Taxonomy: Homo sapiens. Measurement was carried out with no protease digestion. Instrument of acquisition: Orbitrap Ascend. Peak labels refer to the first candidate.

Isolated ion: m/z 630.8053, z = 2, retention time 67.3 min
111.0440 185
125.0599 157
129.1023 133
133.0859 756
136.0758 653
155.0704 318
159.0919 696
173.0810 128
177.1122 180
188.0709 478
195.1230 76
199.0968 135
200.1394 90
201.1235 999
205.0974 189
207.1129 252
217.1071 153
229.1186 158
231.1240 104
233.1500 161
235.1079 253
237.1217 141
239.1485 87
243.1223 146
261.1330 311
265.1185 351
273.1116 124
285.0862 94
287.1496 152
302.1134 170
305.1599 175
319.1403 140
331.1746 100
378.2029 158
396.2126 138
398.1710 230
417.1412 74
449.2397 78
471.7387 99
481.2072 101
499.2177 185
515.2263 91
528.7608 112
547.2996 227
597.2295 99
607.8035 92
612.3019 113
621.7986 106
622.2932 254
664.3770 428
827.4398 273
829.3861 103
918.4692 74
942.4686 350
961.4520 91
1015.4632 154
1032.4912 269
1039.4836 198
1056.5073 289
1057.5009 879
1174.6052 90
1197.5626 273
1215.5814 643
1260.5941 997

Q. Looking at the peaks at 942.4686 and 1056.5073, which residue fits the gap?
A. gap=114.0387; residue=asparagine (N); residue mass=114.0429

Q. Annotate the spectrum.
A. 205.0974: y1 +W, 319.1403: y2 +N, 597.2295: y4 +YD, 961.4520: y7 +KHV, 1032.4912: y8 +A, 229.1186: b2 +DI, 664.3770: b6, 827.4398: b7 +Y, 942.4686: b8 +D, 471.7387: b8 2+, 1056.5073: b9 +N, 528.7608: b9 2+, 302.1134: y2-NH3, 417.1412: y3-NH3, 1015.4632: y8-NH3, 547.2996: b5-H2O, 1039.4836: b9-NH3, 201.1235: a2, 621.7986: prec-H2O 2+, 622.2932: prec-NH3 2+, 1260.5941: prec, 515.2263: int HVYD, 136.0758: imm Y, 159.0919: imm W

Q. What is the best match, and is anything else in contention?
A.
* DIAKHVYDNW | 0.99

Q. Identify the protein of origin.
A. Ubiquitin-like protein 3 (UBL3, O95164), residues 34 to 43.

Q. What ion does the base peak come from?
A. The identity of the m/z 201.1235 peak is a2: the first 2 residues (DI), charge 1+, minus CO.

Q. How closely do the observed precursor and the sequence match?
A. Compared with the calculated m/z (630.8040), the error amounts to +2.0 ppm.

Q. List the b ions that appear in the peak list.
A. b2, b6, b7, b8 and b9.